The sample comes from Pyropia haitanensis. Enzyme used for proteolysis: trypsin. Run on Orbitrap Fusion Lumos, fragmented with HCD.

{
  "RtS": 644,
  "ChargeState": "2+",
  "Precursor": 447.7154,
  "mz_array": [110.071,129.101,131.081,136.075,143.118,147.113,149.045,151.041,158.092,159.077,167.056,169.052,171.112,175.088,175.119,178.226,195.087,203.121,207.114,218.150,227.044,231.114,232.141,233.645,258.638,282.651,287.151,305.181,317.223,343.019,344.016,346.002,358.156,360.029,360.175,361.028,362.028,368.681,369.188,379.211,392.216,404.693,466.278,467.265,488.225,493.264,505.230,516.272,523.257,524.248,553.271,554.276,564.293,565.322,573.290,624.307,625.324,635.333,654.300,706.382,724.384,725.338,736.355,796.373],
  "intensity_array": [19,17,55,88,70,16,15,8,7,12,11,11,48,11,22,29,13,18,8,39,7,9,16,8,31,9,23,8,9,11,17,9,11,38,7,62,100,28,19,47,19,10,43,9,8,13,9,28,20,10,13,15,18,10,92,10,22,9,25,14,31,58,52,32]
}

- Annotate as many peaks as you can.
  573.290 -> y(5) | 136.075 -> immonium Y | 131.081 -> a(2) | 736.355 -> y(6) | 379.211 -> y(3) | 258.638 -> y(4)^2 | 368.681 -> y(6)^2 | 516.272 -> y(4) | 287.151 -> y(5)^2 | 175.119 -> y(1) | 110.071 -> immonium H | 232.141 -> y(2) | 159.077 -> b(2) | 158.092 -> y(1)-17

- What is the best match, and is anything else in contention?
    SAYGHFGR, confident

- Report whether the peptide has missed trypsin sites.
  Missed sites: 0.